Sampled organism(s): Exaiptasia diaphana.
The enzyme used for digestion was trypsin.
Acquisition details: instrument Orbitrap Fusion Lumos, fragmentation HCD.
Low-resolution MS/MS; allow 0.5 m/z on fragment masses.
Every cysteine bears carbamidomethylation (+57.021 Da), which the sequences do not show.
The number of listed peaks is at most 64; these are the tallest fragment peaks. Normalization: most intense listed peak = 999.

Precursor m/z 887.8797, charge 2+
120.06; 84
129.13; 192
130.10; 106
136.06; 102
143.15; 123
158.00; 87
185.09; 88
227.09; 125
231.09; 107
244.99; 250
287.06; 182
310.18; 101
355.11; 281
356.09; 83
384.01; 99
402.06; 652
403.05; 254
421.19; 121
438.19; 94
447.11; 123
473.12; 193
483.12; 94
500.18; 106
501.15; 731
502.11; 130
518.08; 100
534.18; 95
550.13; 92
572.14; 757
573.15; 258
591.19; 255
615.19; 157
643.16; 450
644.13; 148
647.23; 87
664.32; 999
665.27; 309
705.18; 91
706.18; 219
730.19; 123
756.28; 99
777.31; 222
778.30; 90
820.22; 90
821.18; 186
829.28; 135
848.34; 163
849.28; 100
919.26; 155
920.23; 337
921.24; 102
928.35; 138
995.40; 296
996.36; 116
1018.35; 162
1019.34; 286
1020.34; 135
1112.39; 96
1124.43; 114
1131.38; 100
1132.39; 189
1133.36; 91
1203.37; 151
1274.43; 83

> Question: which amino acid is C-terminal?
Lysine, i.e. K.

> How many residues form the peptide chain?
The peptide has 15 residues.

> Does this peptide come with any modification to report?
Yes. The peptide carries the following: oxidation on M5.

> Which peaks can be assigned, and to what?
imm(F) 120.06, imm(Y) 136.06, b2 231.09, y2 310.18, b4 403.05, y3 438.19, b5 or y4-NH3 550.13, y5-NH3 647.23, y5 664.32, y5 isotope 665.27, y6 777.31, y6 isotope 778.30, y7 848.34, y7 isotope 849.28, y8 995.40, y8 isotope 996.36, y9 1124.43

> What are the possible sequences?
  DDGDM(ox)TEFALPEQYK - 0.99

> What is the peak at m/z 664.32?
m/z 664.32 represents y5, namely the last 5 residues (PEQYK), charge 1+.

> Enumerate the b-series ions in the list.
b2 and b4.

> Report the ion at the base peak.
What appears at m/z 664.32 is y5, namely the last 5 residues (PEQYK), charge 1+.